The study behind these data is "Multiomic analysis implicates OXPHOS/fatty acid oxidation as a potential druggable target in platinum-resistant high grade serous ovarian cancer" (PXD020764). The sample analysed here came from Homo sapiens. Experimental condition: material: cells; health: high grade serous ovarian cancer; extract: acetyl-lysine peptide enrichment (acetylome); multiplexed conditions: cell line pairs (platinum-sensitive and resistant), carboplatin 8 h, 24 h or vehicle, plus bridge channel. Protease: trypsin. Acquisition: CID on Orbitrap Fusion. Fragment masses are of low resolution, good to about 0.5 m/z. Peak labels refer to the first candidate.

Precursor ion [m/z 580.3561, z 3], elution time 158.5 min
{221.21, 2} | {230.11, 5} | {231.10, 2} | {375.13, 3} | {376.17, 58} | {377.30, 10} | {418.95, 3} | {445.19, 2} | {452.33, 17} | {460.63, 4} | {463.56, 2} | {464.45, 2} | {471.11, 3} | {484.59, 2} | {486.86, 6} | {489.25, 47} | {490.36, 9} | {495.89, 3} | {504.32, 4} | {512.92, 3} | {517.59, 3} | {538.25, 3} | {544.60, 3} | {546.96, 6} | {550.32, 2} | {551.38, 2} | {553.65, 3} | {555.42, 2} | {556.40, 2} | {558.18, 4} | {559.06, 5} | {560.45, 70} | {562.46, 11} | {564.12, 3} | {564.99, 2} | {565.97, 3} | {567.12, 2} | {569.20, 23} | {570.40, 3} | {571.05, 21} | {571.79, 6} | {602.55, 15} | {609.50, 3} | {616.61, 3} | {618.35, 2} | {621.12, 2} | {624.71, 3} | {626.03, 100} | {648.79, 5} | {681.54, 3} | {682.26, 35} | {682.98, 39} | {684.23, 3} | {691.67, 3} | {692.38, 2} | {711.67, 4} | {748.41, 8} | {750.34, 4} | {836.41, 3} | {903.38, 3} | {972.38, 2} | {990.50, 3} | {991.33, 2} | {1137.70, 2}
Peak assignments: 376.17 -> y1, 489.25 -> y2, 602.55 -> y3, 836.41 -> y5, 418.95 -> y5++, 903.38 -> b5, 452.33 -> b5++, 990.50 -> b6, 1137.70 -> b7, 626.03 -> b8++, 682.26 -> b9++, 560.45 -> b7-H2O++, 558.18 -> a3, 569.20 -> b7++ or b3-NH3, 377.30 -> y1 M+1, 490.36 -> y2 M+1, 991.33 -> b6 M+1
Candidate peptides:
1) (tmt)-LQDFK(ac)SFLLK(tmt), probability 0.99
Calculated mass: 1738.0435 Da | Error: +1.7 ppm | Cleavages seen: 5 of 9 | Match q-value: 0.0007 | Species: Homo sapiens | Neutral mass: 1738.046 Da | Residues whose order the peaks leave open: L1-K5